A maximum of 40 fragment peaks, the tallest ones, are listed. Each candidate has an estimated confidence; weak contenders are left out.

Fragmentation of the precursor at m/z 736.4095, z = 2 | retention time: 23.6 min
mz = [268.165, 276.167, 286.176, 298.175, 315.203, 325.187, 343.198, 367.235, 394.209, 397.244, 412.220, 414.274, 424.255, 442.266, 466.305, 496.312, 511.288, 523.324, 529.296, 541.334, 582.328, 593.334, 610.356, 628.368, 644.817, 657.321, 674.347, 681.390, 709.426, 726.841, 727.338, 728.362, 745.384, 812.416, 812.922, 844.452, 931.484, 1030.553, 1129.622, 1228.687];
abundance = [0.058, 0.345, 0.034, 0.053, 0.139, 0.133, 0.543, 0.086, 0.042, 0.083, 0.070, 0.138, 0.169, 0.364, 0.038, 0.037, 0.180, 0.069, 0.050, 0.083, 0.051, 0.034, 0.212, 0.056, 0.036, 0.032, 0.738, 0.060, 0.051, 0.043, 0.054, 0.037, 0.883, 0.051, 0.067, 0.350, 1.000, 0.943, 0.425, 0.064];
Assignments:
- 276.167: y2 +TR
- 674.347: y6
- 745.384: y7 +A
- 844.452: y8 +V
- 931.484: y9 +S
- 1030.553: y10 +V
- 1129.622: y11 +V
- 1228.687: y12 +V
- 343.198: b4
- 442.266: b5 +V
- 541.334: b6 +V
- 628.368: b7 +S
- 657.321: y6-NH3
- 728.362: y7-NH3
- 325.187: b4-H2O
- 424.255: b5-H2O
- 523.324: b6-H2O
- 610.356: b7-H2O
- 709.426: b8-H2O
- 315.203: a4
- 414.274: a5
- 268.165: internal VAP
- 286.176: internal SVV
Top candidate: GSVVVVSVAPSVDTR, almost certain
Mods: none
Chemical formula: C63H110N18O22
Explained intensity: 87%
Residues the ladder does not order: G1-V3, P10-D13, T14-R15

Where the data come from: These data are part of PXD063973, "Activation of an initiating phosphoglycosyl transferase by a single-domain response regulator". The material is from Myxococcus xanthus DK 1622. Recorded for this sample: strain: DK1622 background; material: cells. Digestion protease: trypsin. Mass spectrometer: Orbitrap Exploris 480. Fragmentation method: HCD.